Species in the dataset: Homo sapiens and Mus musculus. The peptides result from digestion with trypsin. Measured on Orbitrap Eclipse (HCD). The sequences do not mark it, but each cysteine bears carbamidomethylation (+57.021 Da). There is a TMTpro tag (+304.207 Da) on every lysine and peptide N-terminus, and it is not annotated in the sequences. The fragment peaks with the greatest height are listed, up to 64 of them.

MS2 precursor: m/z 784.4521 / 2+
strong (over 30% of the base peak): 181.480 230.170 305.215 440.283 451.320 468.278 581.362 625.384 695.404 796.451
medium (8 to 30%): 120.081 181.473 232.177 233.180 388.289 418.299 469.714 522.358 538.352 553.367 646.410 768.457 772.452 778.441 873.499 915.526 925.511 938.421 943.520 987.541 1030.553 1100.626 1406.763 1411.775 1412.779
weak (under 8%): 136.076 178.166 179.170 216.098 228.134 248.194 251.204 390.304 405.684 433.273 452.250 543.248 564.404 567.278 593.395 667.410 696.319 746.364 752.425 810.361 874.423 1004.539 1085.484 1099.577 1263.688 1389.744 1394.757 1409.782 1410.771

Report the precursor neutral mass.
Neutral mass: 1566.890 Da; formula: (m/z − 1.00728) × 2.

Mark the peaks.
y(1) = 451.320; y(2) = 538.352; y(3) = 625.384; y(4) = 772.452; y(5) = 873.499; y(6) = 987.541; y(7) = 1100.626; b(1) = 468.278; b(2) = 581.362; b(3) = 695.404; b(4) = 796.451; b(5) = 943.520; b(6) = 1030.553; b(4)-H2O = 778.441; b(5)-H2O = 925.511; b(7)-H2O = 1099.577; a(1) = 440.283; a(2) = 553.367; a(3) = 667.410; a(4) = 768.457; a(5) = 915.526; int(NT) = 216.098; int(LN) = 228.134; imm F = 120.081; imm Y = 136.076; intact tag = 305.215

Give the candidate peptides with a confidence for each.
#1 YLNTFSSK (0.99)